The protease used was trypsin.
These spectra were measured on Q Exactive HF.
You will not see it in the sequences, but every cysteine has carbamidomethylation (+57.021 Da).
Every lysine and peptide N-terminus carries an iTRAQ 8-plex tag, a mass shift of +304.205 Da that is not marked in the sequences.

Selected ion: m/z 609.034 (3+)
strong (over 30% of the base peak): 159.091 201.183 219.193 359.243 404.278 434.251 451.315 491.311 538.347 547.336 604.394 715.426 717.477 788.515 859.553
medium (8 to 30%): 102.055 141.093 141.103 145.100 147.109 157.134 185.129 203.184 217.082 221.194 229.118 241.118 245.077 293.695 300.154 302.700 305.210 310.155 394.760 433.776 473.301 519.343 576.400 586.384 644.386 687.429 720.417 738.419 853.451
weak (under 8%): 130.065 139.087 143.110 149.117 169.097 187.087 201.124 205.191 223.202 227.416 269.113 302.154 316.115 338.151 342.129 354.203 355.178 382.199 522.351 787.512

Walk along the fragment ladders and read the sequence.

Converting the precursor at m/z 609.034 (3+) to neutral mass gives 1824.080 Da.

y series, reading in from the C-terminus, initial value water plus a proton (19.018):
y1 451.315: +432.297 = K(+304.21)
y2 538.347: +87.032 = S
y4 738.419: +200.072 = a gap that fits A + E (order open)
y5 853.451: +115.032 = D
What is left from the last y ion to MH+: 971.64 = a gap (residues unknown)

b-ion series, N-terminus onward, starting at 1.007 (a proton):
b1 404.278: +403.271 = V with the terminal +304.21
b2 491.311: +87.033 = S
b3 604.394: +113.083 = L/I
b4 717.477: +113.083 = L/I
b5 788.515: +71.038 = A
b6 859.553: +71.038 = A

Between the cleavages of b 859.553 and y 853.451, by the precursor mass: 113.09 = L/I

Partial sequence: VSLLAALD<200.072>SK. L stands for leucine or isoleucine, which have the same mass.

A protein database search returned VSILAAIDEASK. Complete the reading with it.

EA accounts for the 200.072 gap (calc. 200.080).
The whole peptide comes to 1824.082 Da, against 1824.080 measured.

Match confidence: very strong
Assignments:
451.315	y(1)+
538.347	y(2)+
738.419	y(4)+
853.451	y(5)+
404.278	b(1)+
491.311	b(2)+
604.394	b(3)+
717.477	b(4)+
788.515	b(5)+
859.553	b(6)+
720.417	y(4)-H2O+
473.301	b(2)-H2O+
586.384	b(3)-H2O+
576.400	a(3)+
157.134	int(LA-CO)
185.129	int(LA)
201.124	int(SI)
217.082	int(DE-CO)
229.118	int(ID)
245.077	int(DE)
300.154	int(AID)
102.055	immonium E
305.210	cleaved tag